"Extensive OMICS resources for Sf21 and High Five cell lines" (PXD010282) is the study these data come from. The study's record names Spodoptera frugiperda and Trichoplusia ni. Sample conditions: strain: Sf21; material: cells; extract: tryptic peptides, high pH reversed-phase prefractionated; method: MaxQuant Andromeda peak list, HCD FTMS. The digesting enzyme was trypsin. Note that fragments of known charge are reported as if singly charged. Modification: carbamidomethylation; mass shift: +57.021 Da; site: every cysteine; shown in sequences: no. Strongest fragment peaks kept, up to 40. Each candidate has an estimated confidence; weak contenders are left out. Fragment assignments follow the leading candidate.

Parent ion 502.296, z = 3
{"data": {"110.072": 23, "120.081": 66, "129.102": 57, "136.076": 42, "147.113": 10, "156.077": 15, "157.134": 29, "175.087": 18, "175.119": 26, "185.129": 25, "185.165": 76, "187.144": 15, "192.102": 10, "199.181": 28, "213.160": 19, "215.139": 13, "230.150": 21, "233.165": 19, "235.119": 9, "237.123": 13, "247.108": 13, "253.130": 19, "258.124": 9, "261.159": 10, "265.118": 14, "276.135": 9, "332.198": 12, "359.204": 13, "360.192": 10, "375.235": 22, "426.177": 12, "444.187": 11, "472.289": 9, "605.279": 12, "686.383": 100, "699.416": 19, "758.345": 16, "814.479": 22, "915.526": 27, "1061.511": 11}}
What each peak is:
| m/z | ion |
|---|---|
| 136.076 | Imm-Y |
| 175.119 | y(1) |
| 185.165 | a(2) |
| 213.160 | b(2) |
| 237.123 | y(4)-NH3(2+) |
| 375.235 | y(3) |
| 686.383 | y(6) |
| 814.479 | y(7) |
| 915.526 | y(8) |
Likeliest peptide: LVYTLTKPVDVTR, almost certain
PTMs: none | Formula: C69H117N17O20 | Monoisotopic mass: 1503.8661 Da | Matched intensity: 38% | Bond coverage: 6 of 12 | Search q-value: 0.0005 | Measured neutral mass: 1503.866 Da